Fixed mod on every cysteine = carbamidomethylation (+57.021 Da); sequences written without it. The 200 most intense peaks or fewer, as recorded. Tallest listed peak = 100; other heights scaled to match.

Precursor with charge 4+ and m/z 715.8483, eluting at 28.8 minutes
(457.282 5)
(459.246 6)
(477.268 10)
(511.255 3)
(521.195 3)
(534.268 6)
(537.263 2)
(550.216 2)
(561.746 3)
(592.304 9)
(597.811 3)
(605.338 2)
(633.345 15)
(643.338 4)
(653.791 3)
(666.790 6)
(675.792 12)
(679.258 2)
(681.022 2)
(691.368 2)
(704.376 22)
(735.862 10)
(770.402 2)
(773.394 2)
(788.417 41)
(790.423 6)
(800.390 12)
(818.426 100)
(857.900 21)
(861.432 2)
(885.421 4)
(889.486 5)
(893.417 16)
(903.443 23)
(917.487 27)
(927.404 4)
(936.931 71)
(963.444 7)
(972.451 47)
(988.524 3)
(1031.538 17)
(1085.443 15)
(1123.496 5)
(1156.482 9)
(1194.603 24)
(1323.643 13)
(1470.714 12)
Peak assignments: y5 = 477.27, y7 +VD = 691.37, y8 +P = 788.42, y9 +D = 903.44, y10 +K = 1031.54, y11 +Y = 1194.60, y11^2 = 597.81, y12 +E = 1323.64, y13 +F = 1470.71, y13^2 = 735.86, y14^2 +E = 800.39, y15^2 +D = 857.90, y16^2 +A = 893.42, y17^2 +S = 936.93, y18^2 +A = 972.45, b5 = 534.27, b6 +V = 633.35, b7 +A = 704.38, b8 +N = 818.43, b9 +V = 917.49, b9^2 = 459.25, b10 +A = 988.52, y8-H2O = 770.40, y18-H2O^2 = 963.44, a6 = 605.34, a8 = 790.42, a9 = 889.49, internal PEVAN = 511.26
Ranked matches:
  GIHPEVANVASADEFEYKDPVDGSVSK, 99%
Modifications: none | Elemental formula: C125H190N32O45 | Calculated monoisotopic mass: 2859.3563 Da | Cleavages seen: 17 of 26 | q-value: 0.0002 | Order not fixed by the main ion series: G1-E5, V21-D22, G23-K27

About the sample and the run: Derived from Arabidopsis thaliana. Conditions of this sample: material: rosette leaf, StrepTactin affinity eluate. Digestion: trypsin. Mass spectrometer: Q Exactive.